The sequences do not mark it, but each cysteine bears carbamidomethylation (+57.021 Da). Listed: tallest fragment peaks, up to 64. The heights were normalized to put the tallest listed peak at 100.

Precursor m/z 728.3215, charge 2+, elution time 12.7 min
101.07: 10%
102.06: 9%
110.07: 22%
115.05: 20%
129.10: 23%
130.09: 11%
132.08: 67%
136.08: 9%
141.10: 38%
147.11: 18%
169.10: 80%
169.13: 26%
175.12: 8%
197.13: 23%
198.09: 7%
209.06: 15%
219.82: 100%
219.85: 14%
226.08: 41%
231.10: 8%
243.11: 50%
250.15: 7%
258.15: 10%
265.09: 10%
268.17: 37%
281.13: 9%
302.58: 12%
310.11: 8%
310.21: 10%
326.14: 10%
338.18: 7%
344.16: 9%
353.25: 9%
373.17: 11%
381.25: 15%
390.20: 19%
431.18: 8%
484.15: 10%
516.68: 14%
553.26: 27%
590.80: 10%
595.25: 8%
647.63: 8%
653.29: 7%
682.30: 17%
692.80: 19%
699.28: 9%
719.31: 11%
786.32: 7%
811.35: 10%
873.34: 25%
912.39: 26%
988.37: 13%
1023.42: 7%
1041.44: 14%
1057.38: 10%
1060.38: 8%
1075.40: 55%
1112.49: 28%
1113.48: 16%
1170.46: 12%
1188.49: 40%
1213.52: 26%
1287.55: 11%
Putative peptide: NQTAETEEYNEK (high)
Theoretical neutral mass: 1454.6161 Da
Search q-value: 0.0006
From protein: Heat shock 70 kDa protein PPF203 (P12078)
Species: Plasmodium falciparum
Residues whose order the peaks leave open: N1-Q2, N10-E11
Annotation:
  101.07 imm. Q
  102.06 imm. E
  129.10 y1-H2O
  130.09 y1-NH3
  136.08 imm. Y
  147.11 y1
  226.08 b2-NH3
  243.11 b2
  258.15 y2-H2O
  326.14 b3-H2O
  344.16 b3
  373.17 y3-NH3
  390.20 y3
  431.18 internal AETE
  553.26 y4
  682.30 y5
  719.31 precursor-H2O++
  811.35 y6
  912.39 y7
  1023.42 y8-H2O
  1041.44 y8
  1112.49 y9
  1213.52 y10

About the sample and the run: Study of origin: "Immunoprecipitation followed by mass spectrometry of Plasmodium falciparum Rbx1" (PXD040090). This sample is of Plasmodium falciparum 3D7 origin. Recorded for this sample: genotype: episomal PfRbx1-myc expression; treatment: Myc-Trap immunoprecipitation; extract: anti-Myc immunoprecipitate eluate. Enzymatic digestion was performed using trypsin. Data were collected with HCD fragmentation on Q Exactive HF.